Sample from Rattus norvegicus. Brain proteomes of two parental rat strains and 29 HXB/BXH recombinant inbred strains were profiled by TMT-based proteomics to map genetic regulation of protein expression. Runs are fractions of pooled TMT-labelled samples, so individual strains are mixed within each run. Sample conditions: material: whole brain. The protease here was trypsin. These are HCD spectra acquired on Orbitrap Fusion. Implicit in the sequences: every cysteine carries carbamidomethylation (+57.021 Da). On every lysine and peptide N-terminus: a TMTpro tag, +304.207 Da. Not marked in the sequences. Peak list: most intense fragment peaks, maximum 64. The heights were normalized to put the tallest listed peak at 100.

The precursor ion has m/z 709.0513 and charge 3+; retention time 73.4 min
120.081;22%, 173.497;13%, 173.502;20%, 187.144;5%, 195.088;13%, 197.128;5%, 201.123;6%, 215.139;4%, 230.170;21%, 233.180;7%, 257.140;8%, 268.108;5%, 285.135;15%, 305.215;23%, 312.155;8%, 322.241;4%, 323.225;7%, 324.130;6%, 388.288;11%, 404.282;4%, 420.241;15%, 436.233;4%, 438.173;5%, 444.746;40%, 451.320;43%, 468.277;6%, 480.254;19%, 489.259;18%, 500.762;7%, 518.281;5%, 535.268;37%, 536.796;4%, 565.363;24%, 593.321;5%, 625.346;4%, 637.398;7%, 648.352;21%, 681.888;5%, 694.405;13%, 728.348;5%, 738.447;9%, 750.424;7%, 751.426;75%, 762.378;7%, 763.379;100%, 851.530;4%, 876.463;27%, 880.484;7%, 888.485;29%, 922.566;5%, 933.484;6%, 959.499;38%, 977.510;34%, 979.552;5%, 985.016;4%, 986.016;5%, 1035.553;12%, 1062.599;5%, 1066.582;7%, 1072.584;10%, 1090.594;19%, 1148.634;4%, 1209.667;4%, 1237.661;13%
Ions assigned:
mz,ion
451.320,y1
565.363,y2
694.405,y3
751.426,y4
888.485,y5
444.746,y5++
1035.553,y6
518.281,y6++
1148.634,y7
625.346,y8++
681.888,y9++
420.241,b1
535.268,b2
648.352,b3
763.379,b4
876.463,b5
977.510,b6
1090.594,b7
1237.661,b8
436.233,y5-NH3++
959.499,b6-H2O
1072.584,b7-H2O
1062.599,a7
1209.667,a8
187.144,int(IT-CO)
195.088,int(HG)
197.128,int(IT-H2O)
215.139,int(IT)
257.140,int(FH-CO)
285.135,int(FH)
324.130,int(HGE)
438.173,int(HGEN)
120.081,imm. F
305.215,whole tag
Peptide matches:
1. DDIDITLFHGENK (very high)
Modifications: only the fixed ones
Chemical formula: C82[13C]14H151N19[15N]4O30
Calculated monoisotopic mass: 2124.1348 Da
Bond coverage: 12 of 12
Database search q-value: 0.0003